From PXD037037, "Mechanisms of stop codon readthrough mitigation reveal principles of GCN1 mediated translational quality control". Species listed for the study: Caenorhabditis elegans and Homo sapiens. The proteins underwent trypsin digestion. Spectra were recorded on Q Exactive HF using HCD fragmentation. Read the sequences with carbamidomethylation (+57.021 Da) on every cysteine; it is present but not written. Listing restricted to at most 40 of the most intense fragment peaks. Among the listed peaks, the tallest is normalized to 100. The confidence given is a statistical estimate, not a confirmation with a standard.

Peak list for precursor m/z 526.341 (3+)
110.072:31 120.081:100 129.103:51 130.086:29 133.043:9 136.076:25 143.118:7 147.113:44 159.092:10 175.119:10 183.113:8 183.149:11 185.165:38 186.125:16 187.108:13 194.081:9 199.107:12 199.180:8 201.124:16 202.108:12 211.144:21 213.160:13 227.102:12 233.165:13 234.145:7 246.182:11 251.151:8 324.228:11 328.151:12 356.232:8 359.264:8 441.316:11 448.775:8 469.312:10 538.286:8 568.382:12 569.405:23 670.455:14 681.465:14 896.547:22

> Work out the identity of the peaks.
{"147.113": "y1 +K", "246.182": "y2 +V", "359.264": "y3 +I", "569.405": "y5 +PL", "670.455": "y6 +T", "896.547": "y8 +PE", "448.775": "y8(2+)", "213.160": "b2 +VL", "568.382": "b6", "681.465": "b7 +L", "129.103": "y1-H2O", "130.086": "y1-NH3", "185.165": "a2", "324.228": "int LLP", "328.151": "int PET", "356.232": "int LGKG", "538.286": "int PETPL"}

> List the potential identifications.
VLGKGLLPETPLIVK
Reliability: 0.99

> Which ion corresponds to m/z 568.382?
Ion b6 is the peak at m/z 568.382: the first 6 residues (VLGKGL), charge 1+.

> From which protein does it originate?
Large ribosomal subunit protein uL15 (rpl-27a, Q9BKU5, Caenorhabditis elegans), residues 108 to 122.

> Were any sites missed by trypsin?
1, C-terminal to K4.

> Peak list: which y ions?
y1, y2, y3, y5, y6 and y8.